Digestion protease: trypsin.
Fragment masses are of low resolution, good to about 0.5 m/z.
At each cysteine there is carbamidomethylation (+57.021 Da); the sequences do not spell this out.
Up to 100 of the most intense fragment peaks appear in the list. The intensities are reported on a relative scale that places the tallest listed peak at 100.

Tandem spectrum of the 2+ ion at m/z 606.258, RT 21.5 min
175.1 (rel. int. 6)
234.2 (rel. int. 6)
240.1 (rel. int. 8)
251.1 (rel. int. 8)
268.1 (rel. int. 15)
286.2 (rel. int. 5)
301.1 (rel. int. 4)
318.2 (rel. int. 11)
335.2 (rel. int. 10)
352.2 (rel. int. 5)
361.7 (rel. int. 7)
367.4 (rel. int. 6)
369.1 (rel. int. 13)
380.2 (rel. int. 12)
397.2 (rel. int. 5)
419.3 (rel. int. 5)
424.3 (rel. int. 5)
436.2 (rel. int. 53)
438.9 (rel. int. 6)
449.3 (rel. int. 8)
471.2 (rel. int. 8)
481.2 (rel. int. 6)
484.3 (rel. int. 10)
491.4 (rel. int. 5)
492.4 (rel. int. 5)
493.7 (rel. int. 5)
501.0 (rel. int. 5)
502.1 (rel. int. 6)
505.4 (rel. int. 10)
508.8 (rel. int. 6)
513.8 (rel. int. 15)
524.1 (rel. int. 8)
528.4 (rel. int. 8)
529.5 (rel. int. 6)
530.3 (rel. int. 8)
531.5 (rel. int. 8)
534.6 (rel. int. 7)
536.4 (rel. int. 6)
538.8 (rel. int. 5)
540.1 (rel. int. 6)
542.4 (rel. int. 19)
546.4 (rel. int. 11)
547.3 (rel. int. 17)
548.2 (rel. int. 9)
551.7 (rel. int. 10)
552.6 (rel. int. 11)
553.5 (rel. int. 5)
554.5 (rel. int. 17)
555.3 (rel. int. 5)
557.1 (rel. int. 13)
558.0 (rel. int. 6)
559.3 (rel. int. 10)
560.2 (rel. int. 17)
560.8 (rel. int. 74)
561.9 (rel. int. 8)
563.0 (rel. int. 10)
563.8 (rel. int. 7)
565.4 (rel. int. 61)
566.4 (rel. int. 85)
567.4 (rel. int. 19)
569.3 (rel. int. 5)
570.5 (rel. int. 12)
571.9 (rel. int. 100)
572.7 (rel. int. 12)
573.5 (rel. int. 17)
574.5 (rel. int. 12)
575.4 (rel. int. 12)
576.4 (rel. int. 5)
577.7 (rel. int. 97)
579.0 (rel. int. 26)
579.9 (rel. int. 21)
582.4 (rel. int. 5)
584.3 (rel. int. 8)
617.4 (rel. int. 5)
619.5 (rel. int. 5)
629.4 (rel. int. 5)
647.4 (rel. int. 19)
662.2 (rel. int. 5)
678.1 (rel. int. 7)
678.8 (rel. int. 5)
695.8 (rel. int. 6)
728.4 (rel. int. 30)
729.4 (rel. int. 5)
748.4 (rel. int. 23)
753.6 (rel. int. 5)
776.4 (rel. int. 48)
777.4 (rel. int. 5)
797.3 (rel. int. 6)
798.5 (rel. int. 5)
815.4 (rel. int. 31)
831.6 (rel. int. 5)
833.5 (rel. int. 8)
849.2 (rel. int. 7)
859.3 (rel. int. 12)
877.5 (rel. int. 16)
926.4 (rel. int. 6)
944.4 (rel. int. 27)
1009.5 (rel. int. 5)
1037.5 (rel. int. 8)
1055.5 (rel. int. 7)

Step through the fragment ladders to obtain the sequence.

With a charge of 2+, the precursor at m/z 606.258 amounts to 1210.501 Da as a neutral molecule.

Reading from the C-terminal end, the y series starts at water plus a proton (19.018):
y1 175.1: +156.1 = R
y2 335.2: +160.1 = C(+57.02)
y3 436.2: +101.0 = T
y4 565.4: +129.2 = E
y5 728.4: +163.0 = Y
y6 815.4: +87.0 = S
y7 944.4: +129.0 = E
Delta (MH+ - last y): 267.1 = unidentified residues

The b series goes from the N-terminus, and its starting value is a proton (1.007):
b 268.1: +267.1 = unidentified residues
b 397.2: +129.1 = E
b 484.3: +87.1 = S
b 647.4: +163.1 = Y
b 776.4: +129.0 = E
b 877.5: +101.1 = T
b 1037.5: +160.0 = C(+57.02)
The gap from the last b ion to the whole peptide (MH+, less water) is 156.0, which corresponds to R

Sequence with mass gaps: [gap 267.1]ESYETCR.

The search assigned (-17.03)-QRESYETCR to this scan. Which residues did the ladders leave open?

(-17.03)-QR accounts for the 267.1 gap (calc. 267.133).
Peptide mass: 1210.504 Da (calculated).

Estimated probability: 0.99
Annotation: 565.4 y4 | 436.2 y3 | 776.4 b6 | 815.4 y6 | 728.4 y5 | 944.4 y7 | 748.4 a6 | 647.4 b5 | 547.3 y4-H2O | 877.5 b7 | 268.1 b2 | 369.1 a3 | 380.2 b3-NH3 | 859.3 b7-H2O | 318.2 y2-NH3 | 335.2 y2 | 484.3 b4 | 240.1 a2 | 251.1 b2-NH3 | 1037.5 b8 | 926.4 y7-H2O | 797.3 y6-H2O | 175.1 y1 | 397.2 b3 | 729.4 y5 iso1 | 777.4 b6 iso1 | 419.3 y3-NH3 | 629.4 b5-H2O